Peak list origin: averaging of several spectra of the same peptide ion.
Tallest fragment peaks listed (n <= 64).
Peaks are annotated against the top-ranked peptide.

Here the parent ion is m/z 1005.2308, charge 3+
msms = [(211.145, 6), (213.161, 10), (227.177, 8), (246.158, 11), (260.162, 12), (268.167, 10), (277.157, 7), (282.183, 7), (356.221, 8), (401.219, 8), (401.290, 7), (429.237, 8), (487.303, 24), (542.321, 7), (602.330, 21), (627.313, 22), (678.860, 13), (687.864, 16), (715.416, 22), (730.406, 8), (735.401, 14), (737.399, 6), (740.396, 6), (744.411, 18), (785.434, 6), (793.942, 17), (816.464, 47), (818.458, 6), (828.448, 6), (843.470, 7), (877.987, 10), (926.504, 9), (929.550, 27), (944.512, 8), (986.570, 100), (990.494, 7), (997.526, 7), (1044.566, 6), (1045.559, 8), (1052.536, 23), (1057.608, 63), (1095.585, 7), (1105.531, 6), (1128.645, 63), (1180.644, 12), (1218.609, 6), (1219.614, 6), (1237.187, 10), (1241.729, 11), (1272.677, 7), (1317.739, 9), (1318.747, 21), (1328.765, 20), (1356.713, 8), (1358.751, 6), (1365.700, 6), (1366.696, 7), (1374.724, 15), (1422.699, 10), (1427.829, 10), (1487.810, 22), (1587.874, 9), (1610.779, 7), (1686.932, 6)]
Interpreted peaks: y2+ 246.158, y4+ 487.303, y5+ 602.330, y6+ 715.416, y7+ 816.464, y8+ 929.550, y9+ 986.570, y10+ 1057.608, y11+ 1128.645, y12+ 1241.729, y13+ 1328.765, y14+ 1427.829, b2+ 213.161, b4+ 429.237, b5+ 542.321, b7+ 730.406, b10+ 1044.566, b13+ 1374.724, b13++ 687.864, b14+ 1487.810, b14++ 744.411, b15++ 793.942, b16++ 843.470, b3-H2O+ 282.183, b13-H2O+ 1356.713, b13-H2O++ 678.860, b14-H2O++ 735.401, b15-NH3++ 785.434, b17-H2O++ 877.987
Putative peptide: VLSEITSSLNKDSLVVSIAAGITLDQLAR, probability 0.99
Mods: none; Residues the ladder does not order: V1-L2, S3-E4, T6-S7, S8-N10, K11-S13, Q26-L27, A28-R29

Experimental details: Organism of origin: Escherichia coli. Acquired with HCD fragmentation.